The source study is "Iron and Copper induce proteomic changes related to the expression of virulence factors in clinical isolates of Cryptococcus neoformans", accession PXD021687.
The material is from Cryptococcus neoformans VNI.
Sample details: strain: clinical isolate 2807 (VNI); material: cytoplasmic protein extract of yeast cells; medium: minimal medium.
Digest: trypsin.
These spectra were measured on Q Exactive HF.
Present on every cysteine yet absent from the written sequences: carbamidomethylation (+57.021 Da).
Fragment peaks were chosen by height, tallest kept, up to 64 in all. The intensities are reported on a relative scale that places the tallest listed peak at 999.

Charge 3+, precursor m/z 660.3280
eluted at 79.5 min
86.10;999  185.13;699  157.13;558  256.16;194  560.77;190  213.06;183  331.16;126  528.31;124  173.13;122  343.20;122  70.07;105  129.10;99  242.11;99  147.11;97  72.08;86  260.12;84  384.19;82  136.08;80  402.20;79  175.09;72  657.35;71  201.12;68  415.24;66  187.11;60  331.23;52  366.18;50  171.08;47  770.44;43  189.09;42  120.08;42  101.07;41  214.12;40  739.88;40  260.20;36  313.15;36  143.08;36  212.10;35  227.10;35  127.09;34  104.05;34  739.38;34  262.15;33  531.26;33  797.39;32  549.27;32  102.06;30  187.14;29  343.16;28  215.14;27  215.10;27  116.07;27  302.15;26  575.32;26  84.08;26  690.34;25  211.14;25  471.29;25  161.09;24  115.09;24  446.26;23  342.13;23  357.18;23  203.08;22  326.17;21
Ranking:
  LAAMDVRPCQEYVDALK (0.90)
PTMs: only the fixed ones
Elemental formula: C85H139N23O27S2
Monoisotopic mass: 1977.9652 Da
Error: -1.5 ppm
Bonds covered: 7 of 16
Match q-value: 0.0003
Protein match: Hydroxymethylglutaryl-CoA synthase (CNAG_03311, J9VPZ2)
Location: 429-445
Species: Cryptococcus neoformans
Stretches of unproven order: L1-A2, M4-D5, V6-V13
Annotation: 147.11 y1, 260.20 y2, 331.23 y3, 446.26 y4, 739.38 y12²⁺, 185.13 b2, 256.16 b3, 129.10 y1-H2O, 157.13 a2, 115.09 internal-AA-CO, 143.08 internal-AA, 175.09 internal-AM-CO, 187.11 internal-DV-CO, 203.08 internal-AM, 215.10 internal-DV, 70.07 P immonium, 72.08 V immonium, 84.08 K-NH3 immonium, 86.10 L/I immonium, 101.07 Q immonium, 102.06 E immonium, 104.05 M immonium, 136.08 Y immonium, 739.88 y12²⁺ 13C